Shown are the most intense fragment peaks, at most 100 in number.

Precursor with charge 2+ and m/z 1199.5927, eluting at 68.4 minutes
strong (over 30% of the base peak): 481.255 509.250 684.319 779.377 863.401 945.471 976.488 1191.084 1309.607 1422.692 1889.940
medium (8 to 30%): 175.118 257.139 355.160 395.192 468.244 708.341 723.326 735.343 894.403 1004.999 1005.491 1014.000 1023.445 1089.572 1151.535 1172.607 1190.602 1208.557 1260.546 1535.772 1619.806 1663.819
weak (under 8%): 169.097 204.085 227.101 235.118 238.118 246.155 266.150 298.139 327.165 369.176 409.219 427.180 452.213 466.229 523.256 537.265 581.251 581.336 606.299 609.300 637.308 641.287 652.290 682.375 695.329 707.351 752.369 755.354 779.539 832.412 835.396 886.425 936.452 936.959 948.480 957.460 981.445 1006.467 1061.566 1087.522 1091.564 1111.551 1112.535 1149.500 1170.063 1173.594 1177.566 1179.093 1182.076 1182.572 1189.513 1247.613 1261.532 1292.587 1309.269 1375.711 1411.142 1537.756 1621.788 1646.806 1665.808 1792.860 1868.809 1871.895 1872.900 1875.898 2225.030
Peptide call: [Gln->pyro-Glu]-QLFHPEQLITGKEDAANNYAR (very strong, 99%)
Modified residues: cyclisation to pyroglutamate on the N-terminus
Molecular formula: C106H160N30O34
Calculated monoisotopic mass: 2397.1713 Da
Precursor error: -0.2 ppm
Bond coverage: 19 of 20
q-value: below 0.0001
Observed mass: 2397.171 Da
Marked peaks:
y1+ 175.12
y2+ 246.16
y3+ 409.22
y4+ 523.26
y5+ 637.31
y6+ 708.34
y7+ 779.38
y8+ 894.40
y9+ 1023.45
y10+ 1151.54
y11+ 1208.56
y12+ 1309.61
y13+ 1422.69
y14+ 1535.77
y15+ 1663.82
y15++ 832.41
y16+ 1792.86
y17+ 1889.94
y17++ 945.47
y18++ 1014.00
y19++ 1087.52
b4+ 509.25
b5+ 606.30
b6+ 735.34
b7+ 863.40
b8+ 976.49
b9+ 1089.57
b10+ 1190.60
b12+ 1375.71
b14+ 1619.81
b17+ 1875.90
b20++ 1112.54
y12-NH3+ 1292.59
y15-NH3+ 1646.81
y17-H2O+ 1871.90
y17-NH3+ 1872.90
y17-H2O++ 936.45
y17-NH3++ 936.96
y18-H2O++ 1005.00
y18-NH3++ 1005.49
b3-NH3+ 355.16
b10-H2O+ 1172.61
b10-NH3+ 1173.59
a4+ 481.26
a6+ 707.35
p-NH3++ 1191.08
int PE 227.10
int HP 235.12
int PEQL 468.24
int PEQLIT 682.38

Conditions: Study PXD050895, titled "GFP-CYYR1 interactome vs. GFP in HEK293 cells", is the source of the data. Taxon: Homo sapiens. Recorded for this sample: strain: HEK293; material: cell lysate; extract: GFP-Trap affinity pull-down. Digestion of the proteins employed trypsin. The spectra come from Q Exactive HF-X, and fragmentation was by HCD.